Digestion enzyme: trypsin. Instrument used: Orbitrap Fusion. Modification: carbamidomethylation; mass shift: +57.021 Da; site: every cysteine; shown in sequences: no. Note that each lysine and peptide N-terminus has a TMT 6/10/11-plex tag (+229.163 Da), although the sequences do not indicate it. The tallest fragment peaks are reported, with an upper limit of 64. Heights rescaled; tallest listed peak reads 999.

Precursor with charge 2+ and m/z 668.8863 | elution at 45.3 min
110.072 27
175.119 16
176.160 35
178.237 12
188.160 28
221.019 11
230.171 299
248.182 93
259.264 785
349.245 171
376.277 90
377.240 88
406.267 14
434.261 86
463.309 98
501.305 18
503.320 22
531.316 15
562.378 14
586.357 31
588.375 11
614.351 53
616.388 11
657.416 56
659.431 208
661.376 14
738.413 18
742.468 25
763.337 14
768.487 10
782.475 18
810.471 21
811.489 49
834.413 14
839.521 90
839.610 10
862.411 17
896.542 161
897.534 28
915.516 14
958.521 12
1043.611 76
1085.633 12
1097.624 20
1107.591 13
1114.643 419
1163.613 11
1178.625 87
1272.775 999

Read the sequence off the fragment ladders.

At charge 2+, a precursor m/z of 668.8863 gives a neutral mass of 1335.758 Da.

Start at 19.018 (water plus a proton) and follow the y series from the C-terminus:
y1 376.277: +357.259 = K(+229.16)
y2 463.309: +87.032 = S
y3 562.378: +99.069 = V
y4 659.431: +97.053 = P
Remaining mass between the last y ion and MH+: 677.33 = a gap, left open

Series: b; read from: N-terminus; start: a proton (1.007):
b1 377.240: +376.233 = F with the terminal +229.16
b2 434.261: +57.021 = G
b3 531.316: +97.055 = P

Given the precursor mass, the b ion at 531.316 and the y ion at 659.431 break bonds that are 147.03 apart: M(+15.99)

Answer: the peptide is FGPM(+15.99)PVSK, with calculated mass 1335.763 Da.

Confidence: very high
Peak annotations:
tag ion 230.171
y4 659.431
a1 349.245
y7-CH4SO 896.542
y2 463.309
y1 376.277
y6-CH4SO 839.521
b1 377.240
b2 434.261
b4-CH4SO 614.351
y5-CH4SO 742.468
a3 503.320
b6-CH4SO 810.471
b3 531.316
a2 406.267
y3 562.378